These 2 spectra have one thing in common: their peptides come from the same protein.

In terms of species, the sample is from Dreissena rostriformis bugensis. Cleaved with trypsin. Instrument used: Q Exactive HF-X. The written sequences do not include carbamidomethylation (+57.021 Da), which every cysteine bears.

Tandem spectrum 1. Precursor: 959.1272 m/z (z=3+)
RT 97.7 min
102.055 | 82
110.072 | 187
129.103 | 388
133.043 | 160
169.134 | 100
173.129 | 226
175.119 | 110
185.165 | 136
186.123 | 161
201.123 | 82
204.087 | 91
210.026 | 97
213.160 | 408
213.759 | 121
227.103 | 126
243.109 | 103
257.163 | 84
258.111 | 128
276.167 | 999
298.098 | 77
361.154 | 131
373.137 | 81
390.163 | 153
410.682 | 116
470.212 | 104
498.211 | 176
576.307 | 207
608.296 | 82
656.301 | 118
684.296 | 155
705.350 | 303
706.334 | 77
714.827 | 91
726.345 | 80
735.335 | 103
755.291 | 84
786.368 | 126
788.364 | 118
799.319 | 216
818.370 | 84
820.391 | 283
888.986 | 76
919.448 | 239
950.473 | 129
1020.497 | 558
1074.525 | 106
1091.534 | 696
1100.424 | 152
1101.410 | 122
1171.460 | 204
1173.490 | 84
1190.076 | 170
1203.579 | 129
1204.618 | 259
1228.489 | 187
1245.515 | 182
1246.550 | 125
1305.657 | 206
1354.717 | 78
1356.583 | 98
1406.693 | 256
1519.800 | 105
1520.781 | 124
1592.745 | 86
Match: SICHWDWDAGKLTTIATVDEGKDTR
Probability correct: 99%
Fragment matches:
175.119: y1
276.167: y2
576.307: y5
705.350: y6
820.391: y7
919.448: y8
1020.497: y9
1091.534: y10
1204.618: y11
1305.657: y12
1406.693: y13
1519.800: y14
201.123: b2
361.154: b3
498.211: b4
684.296: b5
799.319: b6
1100.424: b8
1171.460: b9
1228.489: b10
1356.583: b11
735.335: b12++
173.129: a2
656.301: a5
186.123: internal GK
257.163: internal AGK
298.098: internal CH
102.055: imm. E
110.072: imm. H
133.043: imm. C(cam)

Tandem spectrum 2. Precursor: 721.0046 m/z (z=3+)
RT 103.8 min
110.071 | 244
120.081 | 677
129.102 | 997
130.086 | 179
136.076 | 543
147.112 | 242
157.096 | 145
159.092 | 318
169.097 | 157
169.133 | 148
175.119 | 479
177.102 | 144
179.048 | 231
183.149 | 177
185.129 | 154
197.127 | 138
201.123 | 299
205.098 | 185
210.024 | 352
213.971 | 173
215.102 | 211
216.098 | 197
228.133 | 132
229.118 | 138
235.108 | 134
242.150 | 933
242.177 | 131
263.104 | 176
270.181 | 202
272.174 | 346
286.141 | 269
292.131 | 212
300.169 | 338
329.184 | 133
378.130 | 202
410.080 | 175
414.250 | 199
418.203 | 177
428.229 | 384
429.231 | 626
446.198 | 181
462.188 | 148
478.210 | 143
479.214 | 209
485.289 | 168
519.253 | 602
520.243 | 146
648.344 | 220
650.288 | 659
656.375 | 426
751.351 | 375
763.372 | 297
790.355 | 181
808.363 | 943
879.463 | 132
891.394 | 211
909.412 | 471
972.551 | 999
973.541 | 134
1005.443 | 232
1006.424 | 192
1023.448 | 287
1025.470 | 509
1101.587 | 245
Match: KVWAYDFDLTTGNMTNER
Probability correct: 99%
Fragment matches:
175.119: y1
418.203: y3
519.253: y4
650.288: y5
1023.448: y9
414.250: b3
485.289: b4
648.344: b5
763.372: b6
1025.470: b8
1005.443: y9-H2O
1006.424: y9-NH3
378.130: internal DFD
120.081: imm. F
136.076: imm. Y
159.092: imm. W

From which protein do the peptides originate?
SMP-30/Gluconolactonase/LRE-like region domain-containing protein (DPMN_144287, A0A9D4GHU7, Dreissena polymorpha).

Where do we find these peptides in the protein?
SICHWDWDAGKLTTIATVDEGKDTR (74-98), KVWAYDFDLTTGNMTNER (171-188).

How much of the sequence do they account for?
43 of 252 residues, which is 17%.